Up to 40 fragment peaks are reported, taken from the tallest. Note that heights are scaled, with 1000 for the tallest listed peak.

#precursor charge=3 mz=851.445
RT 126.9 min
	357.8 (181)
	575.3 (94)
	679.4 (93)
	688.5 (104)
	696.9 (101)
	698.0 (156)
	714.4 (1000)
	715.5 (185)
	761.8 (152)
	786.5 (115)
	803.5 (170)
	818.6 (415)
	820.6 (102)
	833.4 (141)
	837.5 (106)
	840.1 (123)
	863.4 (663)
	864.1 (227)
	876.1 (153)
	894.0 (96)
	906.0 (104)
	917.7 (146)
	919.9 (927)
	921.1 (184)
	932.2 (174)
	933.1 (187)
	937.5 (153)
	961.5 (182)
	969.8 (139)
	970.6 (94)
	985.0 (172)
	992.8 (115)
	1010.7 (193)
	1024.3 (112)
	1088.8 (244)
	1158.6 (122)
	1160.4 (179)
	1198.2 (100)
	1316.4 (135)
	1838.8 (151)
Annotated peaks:
714.4	y4
357.8	y4++
696.9	y10++
818.6	y12++
876.1	y13++
969.8	y15++
1160.4	b9
1316.4	b10
863.4	b14++
1838.8	b15
919.9	b15++
1088.8	b18++
961.5	y15-NH3++ or y15-H2O++
715.5	y4 isotope
Peptide: C(+125.05)WAQGMDGWRPLQAIPQLK(+229.16)
Certainty: 90%
Modifications: N-ethylmaleimide on C1 and a TMT 6/10/11-plex tag on K19 | Formula: C113[13C]4H179N30[15N]O29S2 | Share of listed intensity explained: 57% | Backbone bonds with an ion: 8 of 18 | Taxon: Mus musculus | Neutral mass: 2551.313 Da

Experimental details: Organism of origin: Mus musculus. Protein cleavage by trypsin. Tandem mass spectra were obtained on LTQ Orbitrap Velos by means of CID fragmentation. MS2 resolution: low (0.5 m/z tolerance).